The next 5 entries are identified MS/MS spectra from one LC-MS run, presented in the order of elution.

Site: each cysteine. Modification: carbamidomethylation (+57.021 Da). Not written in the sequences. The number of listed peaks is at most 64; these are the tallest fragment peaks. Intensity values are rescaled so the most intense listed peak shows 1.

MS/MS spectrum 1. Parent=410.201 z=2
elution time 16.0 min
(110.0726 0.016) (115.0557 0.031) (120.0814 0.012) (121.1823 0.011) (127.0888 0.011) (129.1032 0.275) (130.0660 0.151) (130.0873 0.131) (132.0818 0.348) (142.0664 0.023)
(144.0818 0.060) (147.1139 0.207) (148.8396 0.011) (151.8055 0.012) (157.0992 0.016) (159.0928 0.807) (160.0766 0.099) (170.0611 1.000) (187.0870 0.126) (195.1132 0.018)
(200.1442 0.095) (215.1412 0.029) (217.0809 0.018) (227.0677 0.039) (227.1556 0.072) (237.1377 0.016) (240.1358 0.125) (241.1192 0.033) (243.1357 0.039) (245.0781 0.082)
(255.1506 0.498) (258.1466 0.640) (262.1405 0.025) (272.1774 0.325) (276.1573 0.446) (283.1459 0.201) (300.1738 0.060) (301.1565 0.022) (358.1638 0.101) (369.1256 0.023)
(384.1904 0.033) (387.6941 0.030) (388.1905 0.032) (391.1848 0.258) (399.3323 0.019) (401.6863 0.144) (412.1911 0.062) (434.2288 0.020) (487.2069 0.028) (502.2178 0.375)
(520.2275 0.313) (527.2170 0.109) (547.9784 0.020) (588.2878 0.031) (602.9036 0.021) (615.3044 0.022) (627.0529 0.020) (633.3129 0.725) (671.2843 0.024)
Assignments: 147.11 -> y1; 276.16 -> y2; 391.18 -> y3; 520.23 -> y4; 633.31 -> y5; 300.17 -> b2; 129.10 -> y1-H2O; 130.09 -> y1-NH3; 258.15 -> y2-H2O; 502.22 -> y4-H2O; 615.30 -> y5-H2O; 272.18 -> a2; 401.69 -> p-NH3++; 215.14 -> int. LE-CO; 227.07 -> int. ED-H2O; 243.14 -> int. LE; 245.08 -> int. ED; 358.16 -> int. LED; 487.21 -> int. LEDE; 159.09 -> Imm-W
Peptide: WLEDEK
Posterior probability: 0.99
Also possible: none found
Bond coverage: 5 of 5

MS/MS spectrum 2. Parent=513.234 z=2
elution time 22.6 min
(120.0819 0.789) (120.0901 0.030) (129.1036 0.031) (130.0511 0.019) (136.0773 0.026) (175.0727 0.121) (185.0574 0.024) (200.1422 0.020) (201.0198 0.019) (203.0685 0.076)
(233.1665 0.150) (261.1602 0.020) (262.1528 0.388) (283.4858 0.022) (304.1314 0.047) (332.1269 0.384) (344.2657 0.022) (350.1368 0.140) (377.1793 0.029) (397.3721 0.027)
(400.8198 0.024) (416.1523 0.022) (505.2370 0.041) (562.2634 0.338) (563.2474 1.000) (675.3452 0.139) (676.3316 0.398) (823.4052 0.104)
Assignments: 262.15 -> y2; 377.18 -> y3; 563.25 -> y5; 676.33 -> y6; 823.41 -> y7; 203.07 -> b2; 350.14 -> b3; 185.06 -> b2-H2O; 332.13 -> b3-H2O; 175.07 -> a2; 233.17 -> int. FI-CO; 261.16 -> int. FI; 120.08 -> Imm-F
Peptide: DSFIGEN[Deamidated]SR
Posterior probability: 0.99
Also possible: none found
Bond coverage: 5 of 8

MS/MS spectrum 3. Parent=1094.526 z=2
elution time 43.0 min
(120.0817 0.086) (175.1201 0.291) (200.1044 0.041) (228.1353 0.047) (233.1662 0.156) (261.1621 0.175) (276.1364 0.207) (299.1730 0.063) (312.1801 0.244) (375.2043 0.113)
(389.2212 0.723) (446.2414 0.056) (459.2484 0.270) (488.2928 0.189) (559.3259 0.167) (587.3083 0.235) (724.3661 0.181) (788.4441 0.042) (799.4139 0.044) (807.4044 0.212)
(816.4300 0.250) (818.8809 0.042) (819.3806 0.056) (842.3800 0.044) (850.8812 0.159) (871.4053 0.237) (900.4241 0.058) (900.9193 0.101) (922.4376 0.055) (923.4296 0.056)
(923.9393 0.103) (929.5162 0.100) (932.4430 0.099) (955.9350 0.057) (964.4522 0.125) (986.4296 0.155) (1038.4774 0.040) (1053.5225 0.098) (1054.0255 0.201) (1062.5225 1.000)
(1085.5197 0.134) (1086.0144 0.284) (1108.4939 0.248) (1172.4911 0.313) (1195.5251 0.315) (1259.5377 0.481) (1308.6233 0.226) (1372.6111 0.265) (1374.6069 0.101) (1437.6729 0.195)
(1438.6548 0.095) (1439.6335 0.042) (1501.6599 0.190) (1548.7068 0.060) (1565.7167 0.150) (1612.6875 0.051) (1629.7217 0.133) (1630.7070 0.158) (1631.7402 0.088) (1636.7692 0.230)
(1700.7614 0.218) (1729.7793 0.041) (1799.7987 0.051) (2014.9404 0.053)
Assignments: 175.12 -> y1; 312.18 -> y2; 459.25 -> y3; 587.31 -> y4; 724.37 -> y5; 871.41 -> y6; 986.43 -> y7; 1172.49 -> y9; 1259.54 -> y10; 1372.61 -> y11; 1501.66 -> y12; 1629.72 -> y13; 1700.76 -> y14; 850.88 -> y14++; 1799.80 -> y15; 900.42 -> y15++; 964.45 -> y16++; 261.16 -> b2; 389.22 -> b3; 488.29 -> b4; 559.33 -> b5; 816.43 -> b7; 929.52 -> b8; 1729.78 -> b15; 807.40 -> y6-CH4SO; 922.44 -> y7-CH4SO; 1108.49 -> y9-CH4SO; 1195.53 -> y10-CH4SO; 1308.62 -> y11-CH4SO; 1565.72 -> y13-CH4SO; 1612.69 -> y13-NH3; 818.88 -> y14-CH4SO++; 842.38 -> y14-NH3++; 932.44 -> y16-CH4SO++; 955.94 -> y16-NH3++; 799.41 -> b7-NH3; 233.17 -> a2; 1062.52 -> p-CH4SO++; 1085.52 -> p-H2O++; 1086.01 -> p-NH3++; 200.10 -> int. AQ; 228.14 -> int. QV; 276.14 -> int. FQ; 299.17 -> int. QVA; 375.20 -> int. FQV; 446.24 -> int. FQVA; 120.08 -> Imm-F; 819.38 -> y14-CH4SO++ 13C; 900.92 -> y15++ 13C
Peptide: IFQVAQELSGEDM[Oxidation]HQFHR
Posterior probability: 0.99
Also possible: none found
Bond coverage: 15 of 17

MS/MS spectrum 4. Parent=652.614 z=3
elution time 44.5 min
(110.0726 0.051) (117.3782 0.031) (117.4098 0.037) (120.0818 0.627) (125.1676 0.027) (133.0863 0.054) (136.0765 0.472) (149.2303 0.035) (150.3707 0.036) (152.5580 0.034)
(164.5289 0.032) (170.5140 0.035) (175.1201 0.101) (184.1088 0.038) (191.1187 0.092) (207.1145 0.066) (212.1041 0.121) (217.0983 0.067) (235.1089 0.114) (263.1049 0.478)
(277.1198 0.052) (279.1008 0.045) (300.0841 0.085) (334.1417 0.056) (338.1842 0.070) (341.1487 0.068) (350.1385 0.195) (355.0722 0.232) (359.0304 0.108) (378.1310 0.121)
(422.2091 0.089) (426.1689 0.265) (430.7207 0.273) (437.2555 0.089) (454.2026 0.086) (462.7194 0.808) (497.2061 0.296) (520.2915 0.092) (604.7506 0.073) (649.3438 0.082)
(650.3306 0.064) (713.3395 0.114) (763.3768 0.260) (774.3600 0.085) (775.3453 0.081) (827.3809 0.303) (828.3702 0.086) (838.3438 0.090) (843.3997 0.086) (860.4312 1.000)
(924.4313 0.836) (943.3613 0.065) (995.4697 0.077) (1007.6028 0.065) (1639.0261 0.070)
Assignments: 175.12 -> y1; 338.18 -> y2; 437.26 -> y3; 713.34 -> y5; 827.38 -> y6; 924.43 -> y7; 462.72 -> y7++; 995.47 -> y8; 263.10 -> b2; 426.17 -> b3; 497.21 -> b4; 520.29 -> y4-CH4SO; 763.38 -> y6-CH4SO; 860.43 -> y7-CH4SO; 430.72 -> y7-CH4SO++; 454.20 -> y7-NH3++; 943.36 -> b8-H2O; 235.11 -> a2; 184.11 -> int. PN-CO; 212.10 -> int. PN; 279.10 -> int. DY; 334.14 -> int. AFD; 341.15 -> int. PNE; 350.14 -> int. DYA; 378.13 -> int. FDD; 120.08 -> Imm-F; 136.08 -> Imm-Y
Peptide: FDYAFDDSAPNEM[Oxidation]VYR
Posterior probability: 0.99
Also possible: none found
Bond coverage: 10 of 15

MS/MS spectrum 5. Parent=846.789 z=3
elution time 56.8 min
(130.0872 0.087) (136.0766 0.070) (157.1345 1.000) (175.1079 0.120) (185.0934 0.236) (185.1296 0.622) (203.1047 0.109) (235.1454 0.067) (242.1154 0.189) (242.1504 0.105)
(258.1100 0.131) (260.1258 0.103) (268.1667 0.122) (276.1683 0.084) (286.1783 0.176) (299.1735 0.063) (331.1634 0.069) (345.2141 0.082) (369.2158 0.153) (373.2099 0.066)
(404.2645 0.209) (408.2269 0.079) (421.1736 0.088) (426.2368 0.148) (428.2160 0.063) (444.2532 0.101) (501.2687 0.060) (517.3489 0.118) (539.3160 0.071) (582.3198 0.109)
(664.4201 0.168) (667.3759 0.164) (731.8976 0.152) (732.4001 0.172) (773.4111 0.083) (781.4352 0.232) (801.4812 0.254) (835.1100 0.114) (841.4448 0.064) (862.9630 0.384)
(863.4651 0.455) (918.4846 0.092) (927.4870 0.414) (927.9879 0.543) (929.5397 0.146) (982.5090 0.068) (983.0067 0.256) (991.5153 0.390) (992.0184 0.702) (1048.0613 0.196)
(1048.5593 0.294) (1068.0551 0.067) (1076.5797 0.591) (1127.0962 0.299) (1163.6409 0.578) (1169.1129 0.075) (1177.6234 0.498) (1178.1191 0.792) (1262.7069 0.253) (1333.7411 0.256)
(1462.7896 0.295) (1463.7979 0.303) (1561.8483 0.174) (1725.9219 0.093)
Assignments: 276.17 -> y2; 404.26 -> y3; 517.35 -> y4; 664.42 -> y5; 801.48 -> y6; 929.54 -> y7; 1163.64 -> y9; 582.32 -> y9++; 1262.71 -> y10; 1333.74 -> y11; 667.38 -> y11++; 1462.79 -> y12; 731.90 -> y12++; 1561.85 -> y13; 781.44 -> y13++; 862.96 -> y14++; 927.49 -> y15++; 991.52 -> y16++; 1048.06 -> y17++; 1127.10 -> y19++; 1177.62 -> y20++; 185.13 -> b2; 286.18 -> b3; 444.25 -> b5; 1076.58 -> b10; 1068.06 -> b19++; 918.48 -> y15-H2O++; 982.51 -> y16-H2O++; 983.01 -> y16-NH3++; 1169.11 -> y20-NH3++; 268.17 -> b3-H2O; 369.22 -> b4-H2O; 426.24 -> b5-H2O; 539.32 -> b6-H2O; 157.13 -> a2; 175.11 -> int. TT-CO; 185.09 -> int. TT-H2O; 203.10 -> int. TT; 242.12 -> int. TTG-H2O; 242.15 -> int. LQ; 258.11 -> int. QE; 260.13 -> int. TTG; 299.17 -> int. GLQ; 373.21 -> int. ITTG; 421.17 -> int. QEY; 428.22 -> int. GLQE; 136.08 -> Imm-Y; 732.40 -> y12++ 13C; 863.47 -> y14++ 13C; 927.99 -> y15++ 13C; 992.02 -> y16++ 13C; 1048.56 -> y17++ 13C; 1178.12 -> y20++ 13C; 1463.80 -> y12 13C
Peptide: AITTGLQEYVEAVSFQHFIKTR
Posterior probability: 0.99
Also possible: none found
Bond coverage: 17 of 21

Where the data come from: Organism of origin: Homo sapiens. The digest was prepared with trypsin. Frag. method: HCD.